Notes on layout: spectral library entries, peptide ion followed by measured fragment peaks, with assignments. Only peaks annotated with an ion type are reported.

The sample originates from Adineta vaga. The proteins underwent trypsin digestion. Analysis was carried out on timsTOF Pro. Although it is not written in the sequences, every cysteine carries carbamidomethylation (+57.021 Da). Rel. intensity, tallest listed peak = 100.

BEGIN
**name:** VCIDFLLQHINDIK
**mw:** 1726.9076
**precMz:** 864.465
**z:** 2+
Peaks
260.108   54% b2+;
260.198   39% y2+;
263.103   14% internal DF;
389.149   26% internal CID;
488.220   48% b4+;
489.267   33% y4+;
536.217   27% internal CIDF;
602.352   39% y5+;
607.292   21% a5+;
635.282   30% b5+;
678.371   28% y11++;
734.919   16% y12++;
739.410   91% y6+;
748.369   37% b6+;
814.928   37% y13++;
850.443   17% y7-NH3+;
855.949   20% parent-NH3++;
867.471   91% y7+;
980.552   100% y8+;
1093.636   16% y9+;
1239.662   22% b10+;
1355.724   19% y11+;
1468.728   24% b12+
END
Confidence in the match: 99%

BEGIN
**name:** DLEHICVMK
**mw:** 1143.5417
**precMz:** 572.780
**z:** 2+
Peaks
201.125   12% a2+;
278.153   27% y2+;
380.197   10% internal LEH;
394.204   28% y6++;
449.720   15% y7-H2O++;
450.212   13% y7-NH3++;
458.725   30% y7++;
467.227   27% a4+;
495.222   79% b4+;
510.250   22% internal HICV;
515.265   14% y8++;
537.255   71% y4+;
540.225   15% internal EHIC;
564.266   11% parent-NH3++;
580.306   15% a5+;
608.304   49% b5+;
650.337   78% y5+;
740.339   25% a6+;
768.336   100% b6+;
787.396   73% y6+;
839.408   12% a7+;
867.406   56% b7+;
898.425   8% y7-H2O+;
916.439   50% y7+;
998.445   14% b8+
END
Confidence in the match: 99%

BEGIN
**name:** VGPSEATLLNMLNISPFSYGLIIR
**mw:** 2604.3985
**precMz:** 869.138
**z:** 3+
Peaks
228.136   8% internal LN;
470.228   13% b5+;
473.220   9% internal NMLN;
533.311   56% y9++;
541.263   13% b6+;
571.392   22% y5+;
576.826   26% y10++;
624.301   8% b7-H2O+;
642.315   10% b7+;
734.456   15% y6+;
755.392   21% b8+;
821.485   24% y7+;
965.498   8% b10-NH3+;
968.556   14% y8+;
982.513   19% b10+;
1065.611   99% y9+;
1066.611   100% y9+ isotope;
1113.558   32% b11+;
1152.642   59% y10+
END
Confidence in the match: 99%

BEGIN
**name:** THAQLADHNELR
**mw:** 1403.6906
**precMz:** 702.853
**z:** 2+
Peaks
239.115   46% b2+;
288.202   17% y2+;
310.152   44% b3+;
410.216   10% a4+;
420.201   7% b4-H2O+;
438.210   47% b4+;
523.299   10% a5+;
531.287   10% y4+;
533.284   6% b5-H2O+;
534.271   9% b5-NH3+;
551.294   34% b5+;
583.800   47% y10++;
622.334   31% b6+;
652.329   57% y11++;
668.349   100% y5+;
693.847   24% parent-H2O++;
694.347   50% parent-NH3++;
737.359   23% b7+;
783.370   45% y6+;
837.390   7% y7-NH3+;
854.414   81% y7+;
967.498   68% y8+;
1078.535   16% y9-NH3+;
1095.557   49% y9+;
1117.512   7% b10+;
1149.569   17% y10-NH3+;
1166.591   74% y10+
END
Confidence in the match: 99%

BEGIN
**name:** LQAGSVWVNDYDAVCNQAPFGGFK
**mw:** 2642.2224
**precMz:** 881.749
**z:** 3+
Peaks
351.203   7% y3+;
403.140   7% internal CNQ;
408.223   11% y4+;
457.242   6% b5+;
508.169   14% internal NDYD;
538.301   12% b6-H2O+;
554.749   6% y10-NH3++;
556.310   32% b6+;
563.261   28% y10++;
612.796   11% y11++;
652.346   100% y6+;
714.396   10% a7+;
723.382   64% y7+;
742.389   32% b7+;
823.445   6% b8-H2O+;
834.413   8% y8-NH3+;
841.458   29% b8+;
851.439   19% y8+;
955.503   7% b9+;
965.484   30% y9+;
1070.528   10% b10+;
1108.492   11% y10-NH3+;
1125.513   44% y10+;
1224.581   9% y11+;
1410.645   6% y13+;
1419.656   6% b13+;
1420.654   9% b13+ isotope
END
Confidence in the match: 99%